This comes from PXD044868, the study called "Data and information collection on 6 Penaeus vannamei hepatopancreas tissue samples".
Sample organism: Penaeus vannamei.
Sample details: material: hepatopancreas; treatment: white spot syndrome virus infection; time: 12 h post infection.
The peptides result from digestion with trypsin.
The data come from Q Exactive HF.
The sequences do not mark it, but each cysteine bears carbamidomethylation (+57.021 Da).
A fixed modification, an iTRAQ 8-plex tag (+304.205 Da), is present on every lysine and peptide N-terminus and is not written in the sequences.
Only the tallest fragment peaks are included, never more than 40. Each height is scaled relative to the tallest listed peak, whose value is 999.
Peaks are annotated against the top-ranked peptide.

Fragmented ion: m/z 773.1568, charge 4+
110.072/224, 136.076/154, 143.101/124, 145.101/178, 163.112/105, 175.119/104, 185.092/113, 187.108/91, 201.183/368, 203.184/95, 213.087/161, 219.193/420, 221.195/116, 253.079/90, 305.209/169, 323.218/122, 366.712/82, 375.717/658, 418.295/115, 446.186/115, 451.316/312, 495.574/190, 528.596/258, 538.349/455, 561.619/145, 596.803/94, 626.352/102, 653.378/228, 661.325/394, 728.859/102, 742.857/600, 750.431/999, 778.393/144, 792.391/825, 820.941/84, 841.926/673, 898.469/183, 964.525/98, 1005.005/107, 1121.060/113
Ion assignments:
ion	m/z
y1	451.316
y2	538.349
y3	653.378
y4	750.431
y4++	375.717
y6	964.525
b1	418.295
b8++	596.803
b9++	661.325
b10++	742.857
b10+++	495.574
b11++	792.391
b11+++	528.596
b12++	841.926
b12+++	561.619
b13++	898.469
b18++	1121.060
y4-H2O++	366.712
b16-H2O++	1005.005
internal-PD-CO	185.092
internal-SV	187.108
internal-PD	213.087
Imm-H	110.072
Imm-Y	136.076
Candidate peptides:
1. LQHGEGEHEYVVISGSVDVPDSK 0.99
Mods: only the fixed ones
Calculated mass: 3088.5927 Da
Bonds covered: 13 of 22
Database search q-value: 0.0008
From protein: Uncharacterized protein (C7M84_004475, A0A3R7MHU0)
Organism: Penaeus vannamei
Precursor neutral mass: 3088.598 Da
Residues whose order the peaks leave open: Q2-H8, S14-V17